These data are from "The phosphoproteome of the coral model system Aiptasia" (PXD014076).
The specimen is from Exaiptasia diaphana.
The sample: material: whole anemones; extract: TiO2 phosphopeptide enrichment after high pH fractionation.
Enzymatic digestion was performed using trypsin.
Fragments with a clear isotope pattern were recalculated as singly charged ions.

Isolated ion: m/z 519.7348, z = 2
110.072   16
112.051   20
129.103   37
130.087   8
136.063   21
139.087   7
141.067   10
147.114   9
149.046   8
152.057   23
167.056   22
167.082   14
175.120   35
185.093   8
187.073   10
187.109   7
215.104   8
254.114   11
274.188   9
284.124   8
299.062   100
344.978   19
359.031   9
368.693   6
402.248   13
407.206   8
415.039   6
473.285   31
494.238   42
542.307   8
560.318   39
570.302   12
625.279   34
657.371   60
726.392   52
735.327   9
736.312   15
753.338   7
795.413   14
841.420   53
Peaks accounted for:
  175.120 y(1)
  274.188 y(2)
  402.248 y(3)
  473.285 y(4)
  560.318 y(5)
  657.371 y(6)
  215.104 b(2)
  542.307 y(5)-H2O
  726.392 y(7)-H3PO4
  841.420 y(8)-H3PO4
  284.124 b(3)-H3PO4
  187.109 a(2)
Likeliest peptide: VDS[Phospho]PSAQVR (0.99)
Mods: phosphorylation on S3
Error: +0.7 ppm
Matched intensity: 39%
Bonds covered: 7 of 8
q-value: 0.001
Source protein: Uncharacterized protein (A0A913WWD4)
Residues: 3533-3541
Neutral mass: 1037.455 Da
Order not fixed by the main ion series: V1-D2